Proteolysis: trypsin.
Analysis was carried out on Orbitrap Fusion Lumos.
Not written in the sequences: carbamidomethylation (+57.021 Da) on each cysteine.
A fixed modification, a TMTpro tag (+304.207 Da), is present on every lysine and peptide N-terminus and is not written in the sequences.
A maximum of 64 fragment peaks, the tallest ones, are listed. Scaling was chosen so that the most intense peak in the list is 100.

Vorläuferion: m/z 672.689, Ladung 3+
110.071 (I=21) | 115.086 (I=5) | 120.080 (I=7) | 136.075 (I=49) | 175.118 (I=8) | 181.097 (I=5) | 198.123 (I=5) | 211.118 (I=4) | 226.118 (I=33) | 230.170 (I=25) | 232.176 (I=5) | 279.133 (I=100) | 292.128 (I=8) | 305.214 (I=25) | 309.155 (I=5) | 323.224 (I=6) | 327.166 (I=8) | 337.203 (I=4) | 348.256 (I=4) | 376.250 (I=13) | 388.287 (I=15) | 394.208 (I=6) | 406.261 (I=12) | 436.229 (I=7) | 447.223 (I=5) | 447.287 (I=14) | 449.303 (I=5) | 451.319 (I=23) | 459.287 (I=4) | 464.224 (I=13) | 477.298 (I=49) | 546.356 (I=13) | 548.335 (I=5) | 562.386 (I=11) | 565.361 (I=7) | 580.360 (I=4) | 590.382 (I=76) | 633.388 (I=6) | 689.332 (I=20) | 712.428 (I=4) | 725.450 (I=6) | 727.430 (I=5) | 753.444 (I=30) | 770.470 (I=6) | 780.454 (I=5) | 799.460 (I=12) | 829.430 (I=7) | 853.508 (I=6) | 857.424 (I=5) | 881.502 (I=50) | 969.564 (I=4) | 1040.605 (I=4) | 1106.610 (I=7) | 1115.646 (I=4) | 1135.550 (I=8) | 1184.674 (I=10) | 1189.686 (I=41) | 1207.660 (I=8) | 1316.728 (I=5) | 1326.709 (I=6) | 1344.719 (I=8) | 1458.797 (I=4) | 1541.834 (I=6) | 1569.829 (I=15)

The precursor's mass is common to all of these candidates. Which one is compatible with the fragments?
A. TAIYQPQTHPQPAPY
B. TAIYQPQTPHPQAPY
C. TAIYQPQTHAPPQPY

A, that is, TAIYQPQTHPQPAPY. A count of matched b and y ions gives 12 for A, 9 for B and 10 for C.

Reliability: confident, 99%
Annotated peaks: 279.133 -> y2+ | 447.223 -> y4+ | 1135.550 -> y10+ | 406.261 -> b1+ | 477.298 -> b2+ | 590.382 -> b3+ | 753.444 -> b4+ | 881.502 -> b5+ | 1106.610 -> b7+ | 1207.660 -> b8+ | 1344.719 -> b9+ | 1569.829 -> b11+ | 459.287 -> b2-H2O+ | 1326.709 -> b9-H2O+ | 449.303 -> a2+ | 562.386 -> a3+ | 725.450 -> a4+ | 853.508 -> a5+ | 1316.728 -> a9+ | 1541.834 -> a11+ | 198.123 -> int. QP-CO | 226.118 -> int. QP | 292.128 -> int. YQ | 309.155 -> int. PQT-H2O | 327.166 -> int. PQT | 394.208 -> int. PQPA | 464.224 -> int. PQTH | 689.332 -> int. PQTHPQ | 110.071 -> Imm-H | 136.075 -> Imm-Y | 305.214 -> whole tag